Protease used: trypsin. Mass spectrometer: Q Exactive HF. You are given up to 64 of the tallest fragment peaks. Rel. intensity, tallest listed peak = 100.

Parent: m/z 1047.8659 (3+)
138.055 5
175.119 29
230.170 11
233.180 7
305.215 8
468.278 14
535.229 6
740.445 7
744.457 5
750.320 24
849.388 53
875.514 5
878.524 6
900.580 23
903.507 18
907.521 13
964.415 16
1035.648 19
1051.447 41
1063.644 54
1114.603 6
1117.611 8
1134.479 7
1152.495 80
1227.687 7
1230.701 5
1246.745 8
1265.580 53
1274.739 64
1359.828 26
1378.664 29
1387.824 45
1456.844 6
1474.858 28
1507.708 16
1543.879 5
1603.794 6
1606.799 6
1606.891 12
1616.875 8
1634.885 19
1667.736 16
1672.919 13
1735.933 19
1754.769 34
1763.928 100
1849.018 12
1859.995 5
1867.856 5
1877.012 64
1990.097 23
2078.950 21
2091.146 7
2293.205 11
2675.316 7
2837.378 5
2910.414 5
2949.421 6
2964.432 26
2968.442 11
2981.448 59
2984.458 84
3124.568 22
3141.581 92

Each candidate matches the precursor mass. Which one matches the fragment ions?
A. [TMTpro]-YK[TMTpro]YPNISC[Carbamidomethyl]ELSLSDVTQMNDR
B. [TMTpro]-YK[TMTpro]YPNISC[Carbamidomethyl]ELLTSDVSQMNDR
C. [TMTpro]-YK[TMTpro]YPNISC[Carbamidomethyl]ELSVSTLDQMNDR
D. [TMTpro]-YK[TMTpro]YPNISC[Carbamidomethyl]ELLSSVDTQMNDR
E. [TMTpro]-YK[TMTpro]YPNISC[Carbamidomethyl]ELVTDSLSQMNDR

Choice B ([TMTpro]-YK[TMTpro]YPNISC[Carbamidomethyl]ELLTSDVSQMNDR).

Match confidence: confident, 99%
Matched peaks: 175.119 y1; 305.215 tag ion; 468.278 b1; 535.229 y4; 750.320 y6; 849.388 y7; 900.580 b2; 964.415 y8; 1035.648 a3; 1051.447 y9; 1063.644 b3; 1134.479 y10-H2O; 1152.495 y10; 1246.745 a5; 1265.580 y11; 1274.739 b5; 1359.828 a6; 1378.664 y12; 1387.824 b6; 1456.844 b7-H2O; 1474.858 b7; 1507.708 y13; 1606.891 a8; 1616.875 b8-H2O; 1634.885 b8; 1667.736 y14; 1735.933 a9; 1754.769 y15; 1763.928 b9; 1849.018 a10; 1859.995 b10-NH3; 1867.856 y16; 1877.012 b10; 1990.097 b11; 2078.950 y18; 2091.146 b12; 2293.205 b14; 3141.581 parent